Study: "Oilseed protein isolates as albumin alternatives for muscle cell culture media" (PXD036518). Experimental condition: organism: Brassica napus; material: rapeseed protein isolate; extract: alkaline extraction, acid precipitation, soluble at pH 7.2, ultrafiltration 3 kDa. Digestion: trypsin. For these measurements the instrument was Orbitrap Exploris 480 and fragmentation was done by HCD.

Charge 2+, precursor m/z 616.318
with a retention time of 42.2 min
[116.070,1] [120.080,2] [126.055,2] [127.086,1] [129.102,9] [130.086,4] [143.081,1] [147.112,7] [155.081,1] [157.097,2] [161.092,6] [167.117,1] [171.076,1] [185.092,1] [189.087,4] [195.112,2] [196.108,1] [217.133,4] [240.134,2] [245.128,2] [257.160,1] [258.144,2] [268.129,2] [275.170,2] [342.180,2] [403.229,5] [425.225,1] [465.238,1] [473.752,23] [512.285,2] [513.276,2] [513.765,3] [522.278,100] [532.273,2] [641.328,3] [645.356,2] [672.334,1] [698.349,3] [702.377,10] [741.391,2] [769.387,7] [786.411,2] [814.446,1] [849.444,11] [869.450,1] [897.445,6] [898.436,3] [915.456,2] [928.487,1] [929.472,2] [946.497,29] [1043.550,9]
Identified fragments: 147.112 (y1), 275.170 (y2), 403.229 (y4), 532.273 (y5), 645.356 (y6), 702.377 (y7), 849.444 (y8), 425.225 (y8^2), 946.497 (y9), 473.752 (y9^2), 1043.550 (y10), 522.278 (y10^2), 189.087 (b2), 129.102 (y1-18), 130.086 (y1-17), 257.160 (y2-18), 928.487 (y9-18), 929.472 (y9-17), 465.238 (y9-17^2), 513.276 (y10-18^2), 513.765 (y10-17^2), 171.076 (b2-18), 268.129 (b3-18), 161.092 (a2), 258.144 (a3), 157.097 (int. SP-28), 167.117 (int. PP-28), 185.092 (int. SP), 195.112 (int. PP), 217.133 (int. PF-28), 245.128 (int. PF), 342.180 (int. PPF), 512.285 (int. PPFGL), 641.328 (int. PPFGLE), 120.080 (immonium F)
Assignment: TSPPFGLEGAQK (prob. 0.99)
PTMs: none | Theoretical neutral mass: 1230.6245 Da | Share of listed intensity explained: 87% | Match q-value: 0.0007 | Order taken from the database: T1-S2, G9-A10